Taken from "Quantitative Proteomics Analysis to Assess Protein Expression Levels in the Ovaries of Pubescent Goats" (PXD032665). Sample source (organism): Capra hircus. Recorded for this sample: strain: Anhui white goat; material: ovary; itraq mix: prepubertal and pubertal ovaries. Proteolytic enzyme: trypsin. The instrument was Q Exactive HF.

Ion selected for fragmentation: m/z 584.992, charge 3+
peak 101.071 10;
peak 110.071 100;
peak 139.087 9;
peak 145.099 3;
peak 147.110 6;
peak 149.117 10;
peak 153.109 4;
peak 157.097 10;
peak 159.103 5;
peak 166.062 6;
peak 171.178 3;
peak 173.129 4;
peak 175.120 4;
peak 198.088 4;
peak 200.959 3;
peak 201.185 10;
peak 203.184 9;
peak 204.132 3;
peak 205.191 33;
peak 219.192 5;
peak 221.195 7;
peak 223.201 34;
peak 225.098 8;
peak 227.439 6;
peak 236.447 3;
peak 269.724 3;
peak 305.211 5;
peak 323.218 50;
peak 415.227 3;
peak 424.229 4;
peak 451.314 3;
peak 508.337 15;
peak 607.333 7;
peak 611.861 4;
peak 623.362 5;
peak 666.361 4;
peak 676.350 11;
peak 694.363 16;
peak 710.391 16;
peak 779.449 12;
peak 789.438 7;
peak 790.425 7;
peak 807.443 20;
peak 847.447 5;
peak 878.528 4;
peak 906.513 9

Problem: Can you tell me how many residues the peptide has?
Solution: Residue count: 11.

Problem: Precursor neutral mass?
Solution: Using (m/z − 1.00728) × 3, the mass is 1751.954 Da.

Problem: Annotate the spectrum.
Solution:
  451.31 y1 +K(+304.21)
  508.34 y2 +G
  623.36 y3 +D
  710.39 y4 +S
  847.45 y5 +H
  424.23 y5++
  607.33 b3 +(+304.21)-SSQ
  694.36 b4 +S
  807.44 b5 +L
  906.51 b6 +V
  415.23 y5-H2O++
  676.35 b4-H2O
  789.44 b5-H2O
  790.43 b5-NH3
  779.45 a5
  225.10 int. HS
  101.07 Imm-Q
  110.07 Imm-H
  305.21 tag ion

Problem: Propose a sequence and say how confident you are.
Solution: (+304.21)-SSQSLVHSDGK(+304.21)
Estimated probability: 0.99
Alternative assignments: nothing close